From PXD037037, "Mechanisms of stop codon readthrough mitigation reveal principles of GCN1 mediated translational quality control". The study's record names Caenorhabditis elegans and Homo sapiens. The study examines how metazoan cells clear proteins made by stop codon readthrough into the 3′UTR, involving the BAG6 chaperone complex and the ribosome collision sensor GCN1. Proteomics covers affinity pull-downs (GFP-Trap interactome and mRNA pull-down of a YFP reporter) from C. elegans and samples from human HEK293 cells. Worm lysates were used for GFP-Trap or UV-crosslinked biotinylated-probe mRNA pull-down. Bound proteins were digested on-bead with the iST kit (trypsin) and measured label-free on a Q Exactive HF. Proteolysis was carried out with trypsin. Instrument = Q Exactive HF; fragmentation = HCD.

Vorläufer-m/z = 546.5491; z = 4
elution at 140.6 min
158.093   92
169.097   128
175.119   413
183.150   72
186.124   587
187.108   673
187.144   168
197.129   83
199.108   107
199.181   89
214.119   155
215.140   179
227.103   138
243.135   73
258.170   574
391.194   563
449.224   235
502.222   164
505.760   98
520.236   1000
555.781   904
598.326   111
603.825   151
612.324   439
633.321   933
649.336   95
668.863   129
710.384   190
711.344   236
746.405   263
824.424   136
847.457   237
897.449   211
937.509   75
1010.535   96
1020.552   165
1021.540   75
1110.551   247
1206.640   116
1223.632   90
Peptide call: NVK[Carboxymethyl]GPVREGDILTLLESER (leaning)
Explained peaks: y1 (175.119); y3 (391.194); y4 (520.236); y5 (633.321); y6 (746.405); y7 (847.457); b2 (214.119); b10 (1110.551); b10(2+) (555.781); b11 (1223.632); b11(2+) (612.324); b12(2+) (668.863); b16(3+) (598.326); y1-NH3 (158.093); y4-H2O (502.222); b13-H2O(2+) (710.384); a2 (186.124); int LT-CO (187.144); int PV (197.129); int LT (215.140); int LE (243.135)